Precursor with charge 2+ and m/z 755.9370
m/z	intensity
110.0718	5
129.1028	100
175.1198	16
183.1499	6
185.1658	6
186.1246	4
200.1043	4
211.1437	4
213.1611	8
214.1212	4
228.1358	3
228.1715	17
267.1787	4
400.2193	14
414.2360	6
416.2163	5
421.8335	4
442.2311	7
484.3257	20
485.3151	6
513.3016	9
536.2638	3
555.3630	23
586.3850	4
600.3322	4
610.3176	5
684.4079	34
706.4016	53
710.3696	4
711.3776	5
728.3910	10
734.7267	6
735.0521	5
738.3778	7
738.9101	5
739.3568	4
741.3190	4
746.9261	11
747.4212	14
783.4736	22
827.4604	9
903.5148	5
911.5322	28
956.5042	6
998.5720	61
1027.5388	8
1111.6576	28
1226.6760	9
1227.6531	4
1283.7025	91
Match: VKGDLSQVEAPLVR
Assignment confidence: 99%
Modified residues: none | Theoretical neutral mass: 1509.8515 Da | Mass error: +5.3 ppm | Share of listed intensity explained: 73% | Bonds covered: 11 of 13 | Cleavage: one end was not made by the enzyme | Residues whose order the peaks leave open: P11-V13
Ions assigned: 175.1198 is y1, 185.1658 is internal-LV-28, 186.1246 is internal-KG, 211.1437 is b2-17, 213.1611 is internal-LV, 228.1358 is internal-QV, 228.1715 is b2, 267.1787 is b3-18, 400.2193 is b4, 414.2360 is b8(2+), 484.3257 is y4, 513.3016 is b5, 555.3630 is y5, 600.3322 is b6, 684.4079 is y6, 706.4016 is y13(2+), 711.3776 is b7-17, 728.3910 is b7, 746.9261 is parent-18(2+), 747.4212 is parent-17(2+), 783.4736 is y7, 827.4604 is b8, 911.5322 is y8, 956.5042 is b9, 998.5720 is y9, 1027.5388 is b10, 1111.6576 is y10, 1226.6760 is y11, 1283.7025 is y12

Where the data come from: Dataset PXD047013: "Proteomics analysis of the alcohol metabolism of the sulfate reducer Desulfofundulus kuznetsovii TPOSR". Source species: Desulfofundulus sp. TPOSR. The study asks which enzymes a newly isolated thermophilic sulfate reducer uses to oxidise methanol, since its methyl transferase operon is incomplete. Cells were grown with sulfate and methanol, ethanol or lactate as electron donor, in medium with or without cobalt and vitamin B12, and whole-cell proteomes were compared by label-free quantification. The sample: strain: TPOSR (DSM 110707); genome: GCF_011393055.1; material: cells; time: mid-exponential phase. Proteins were proteolysed with trypsin. Data were collected with HCD fragmentation on Orbitrap Exploris 480.